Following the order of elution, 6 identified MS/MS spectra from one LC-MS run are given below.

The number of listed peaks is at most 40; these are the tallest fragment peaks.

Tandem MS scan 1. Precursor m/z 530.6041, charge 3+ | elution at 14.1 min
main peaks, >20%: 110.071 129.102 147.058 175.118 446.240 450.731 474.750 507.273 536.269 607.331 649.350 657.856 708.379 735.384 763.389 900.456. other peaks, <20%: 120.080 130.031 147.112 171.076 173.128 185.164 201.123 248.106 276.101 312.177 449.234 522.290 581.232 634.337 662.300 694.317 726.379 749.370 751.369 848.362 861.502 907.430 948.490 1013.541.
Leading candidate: C[+71.0371]TTSILHNLSHHR (prob. 90%)
Organism: Homo sapiens
Fragment assignments: 175.118 is y1, 312.177 is y2, 449.234 is y3, 536.269 is y4, 649.350 is y5, 763.389 is y6, 900.456 is y7, 450.731 is y7++, 1013.541 is y8, 507.273 is y8++, 607.331 is y10++, 657.856 is y11++, 708.379 is y12++, 276.101 is b2, 147.058 is a1, 248.106 is a2, 173.128 is SI-CO internal, 201.123 is SI internal, 110.071 is immonium H

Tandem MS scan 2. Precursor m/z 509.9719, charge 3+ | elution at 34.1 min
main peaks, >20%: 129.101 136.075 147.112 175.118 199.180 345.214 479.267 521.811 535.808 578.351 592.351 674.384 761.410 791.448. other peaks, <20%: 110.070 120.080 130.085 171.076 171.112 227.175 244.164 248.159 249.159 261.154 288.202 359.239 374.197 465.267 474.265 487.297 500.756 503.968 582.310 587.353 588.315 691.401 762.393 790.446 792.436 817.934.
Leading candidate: (pyro)-QRPRPEPLIIPTK (prob. 99%)
Organism: Homo sapiens
Fragment assignments: 147.112 is y1, 248.159 is y2, 345.214 is y3, 374.197 is b6++, 479.267 is b8++, 535.808 is b9++, 592.351 is b10++, 691.401 is b12++, 129.101 is y1-H2O, 130.085 is y1-NH3, 503.968 is parent-H2O+++, 199.180 is LI-CO internal, 227.175 is LI internal

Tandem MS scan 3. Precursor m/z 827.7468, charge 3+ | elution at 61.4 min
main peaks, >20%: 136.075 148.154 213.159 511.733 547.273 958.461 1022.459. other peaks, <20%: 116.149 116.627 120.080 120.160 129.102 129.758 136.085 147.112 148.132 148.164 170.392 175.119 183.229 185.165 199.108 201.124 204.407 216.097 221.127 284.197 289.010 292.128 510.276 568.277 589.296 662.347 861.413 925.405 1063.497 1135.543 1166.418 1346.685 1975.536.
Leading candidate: VLAPASTLQSSYQIPTENSM(ox)TAR (prob. 90%)
Organism: Homo sapiens
Fragment assignments: 175.119 is y1, 925.405 is y8, 1022.459 is y9, 511.733 is y9++, 1135.543 is y10, 568.277 is y10++, 213.159 is b2, 284.197 is b3, 1346.685 is b13, 958.461 is y9-CH4SO, 185.165 is a2, 199.108 is PT internal, 216.097 is QS internal, 292.128 is YQ internal, 136.075 is immonium Y

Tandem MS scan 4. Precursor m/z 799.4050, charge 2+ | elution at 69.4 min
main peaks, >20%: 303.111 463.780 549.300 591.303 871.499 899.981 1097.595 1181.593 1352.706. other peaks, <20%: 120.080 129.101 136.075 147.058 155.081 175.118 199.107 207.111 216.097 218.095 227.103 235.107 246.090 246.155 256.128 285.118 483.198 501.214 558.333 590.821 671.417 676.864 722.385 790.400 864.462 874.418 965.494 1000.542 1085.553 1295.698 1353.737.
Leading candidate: C[+71.0371]AGPTPEAELQALAR (prob. 90%)
Organism: Homo sapiens
Fragment assignments: 175.118 is y1, 246.155 is y2, 558.333 is y5, 671.417 is y6, 871.499 is y8, 1000.542 is y9, 1097.595 is y10, 549.300 is y10++, 1295.698 is y12, 1352.706 is y13, 676.864 is y13++, 246.090 is b2, 303.111 is b3, 501.214 is b5, 590.821 is y11-H2O++, 591.303 is y11-NH3++, 483.198 is b5-H2O, 147.058 is a1, 218.095 is a2, 790.400 is parent-H2O++, 155.081 is GP internal, 199.107 is PT internal, 227.103 is PE internal, 256.128 is GPT internal

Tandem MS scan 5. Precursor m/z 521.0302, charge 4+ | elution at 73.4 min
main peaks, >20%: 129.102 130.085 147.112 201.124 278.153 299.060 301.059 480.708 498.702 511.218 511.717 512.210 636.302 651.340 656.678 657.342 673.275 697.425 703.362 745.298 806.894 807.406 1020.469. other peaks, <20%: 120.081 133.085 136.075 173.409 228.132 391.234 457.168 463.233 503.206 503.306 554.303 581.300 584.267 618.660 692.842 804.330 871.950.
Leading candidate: LNIKDLLSQMHHYNAGVK (prob. 90%)
Organism: Homo sapiens
Fragment assignments: 147.112 is y1, 651.340 is y6, 463.233 is y8++, 636.302 is y11++, 692.842 is y12++, 806.894 is y14++, 618.660 is y16+++, 656.678 is y17+++, 228.132 is b2, 697.425 is b6, 129.102 is y1-H2O, 130.085 is y1-NH3, 584.267 is y10-NH3++, 136.075 is immonium Y

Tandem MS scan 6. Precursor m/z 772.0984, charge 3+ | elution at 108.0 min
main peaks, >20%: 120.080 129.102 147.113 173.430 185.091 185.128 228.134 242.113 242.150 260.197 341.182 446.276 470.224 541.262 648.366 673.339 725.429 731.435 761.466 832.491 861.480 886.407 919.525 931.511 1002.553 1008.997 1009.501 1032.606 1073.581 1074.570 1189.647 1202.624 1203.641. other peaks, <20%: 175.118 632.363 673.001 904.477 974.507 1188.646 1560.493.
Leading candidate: IKQNLQQLNSDISAITTWLK (prob. 90%)
Organism: Homo sapiens
Fragment assignments: 147.113 is y1, 260.197 is y2, 446.276 is y3, 648.366 is y5, 832.491 is y7, 919.525 is y8, 1032.606 is y9, 725.429 is b6, 129.102 is y1-H2O

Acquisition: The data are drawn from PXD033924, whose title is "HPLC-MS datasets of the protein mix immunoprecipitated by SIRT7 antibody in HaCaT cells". The specimen is from Homo sapiens. Experimental condition: strain: HaCaT; material: keratinocyte cell lysate; medium: DMEM with 10% fetal bovine serum. Digest: trypsin. Fragmentation was carried out by HCD, with Orbitrap Fusion as the instrument.